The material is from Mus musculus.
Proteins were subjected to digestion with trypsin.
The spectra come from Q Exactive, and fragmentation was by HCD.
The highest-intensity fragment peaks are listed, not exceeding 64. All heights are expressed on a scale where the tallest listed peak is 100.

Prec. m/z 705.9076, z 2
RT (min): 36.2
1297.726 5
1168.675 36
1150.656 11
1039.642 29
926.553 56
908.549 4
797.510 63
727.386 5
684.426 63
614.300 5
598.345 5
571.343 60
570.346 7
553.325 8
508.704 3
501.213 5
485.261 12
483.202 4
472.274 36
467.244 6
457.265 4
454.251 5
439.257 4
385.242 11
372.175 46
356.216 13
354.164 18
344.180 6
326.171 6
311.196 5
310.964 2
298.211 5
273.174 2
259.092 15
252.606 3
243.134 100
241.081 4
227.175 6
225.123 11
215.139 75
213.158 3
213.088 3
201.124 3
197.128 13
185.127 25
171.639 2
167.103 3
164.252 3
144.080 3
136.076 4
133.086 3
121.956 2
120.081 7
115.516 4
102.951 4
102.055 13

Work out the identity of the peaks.
m/z 185.127: y1
m/z 298.211: y2
m/z 385.242: y3
m/z 472.274: y4
m/z 571.343: y5
m/z 684.426: y6
m/z 797.510: y7
m/z 926.553: y8
m/z 1039.642: y9
m/z 1168.675: y10
m/z 1297.726: y11
m/z 243.134: b2
m/z 372.175: b3
m/z 485.261: b4
m/z 614.300: b5
m/z 727.386: b6
m/z 908.549: y8-H2O
m/z 225.123: b2-H2O
m/z 354.164: b3-H2O
m/z 467.244: b4-H2O
m/z 215.139: a2
m/z 344.180: a3
m/z 457.265: a4
m/z 201.124: int. SL
m/z 213.158: int. LV
m/z 227.175: int. LL
m/z 241.081: int. EE-H2O
m/z 259.092: int. EE
m/z 356.216: int. LEL
m/z 102.055: E immonium

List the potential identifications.
LEELELLVSSLR[Label:13C(6)15N(4)]
Estimated probability: 0.99
Close rivals: none

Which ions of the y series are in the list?
y1, y2, y3, y4, y5, y6, y7, y8, y9, y10 and y11.

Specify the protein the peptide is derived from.
Tenascin (Tnc, Q80YX1), residues 126 to 137.

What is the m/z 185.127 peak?
Identity of m/z 185.127: y1 - the last residue (R), charge 1+.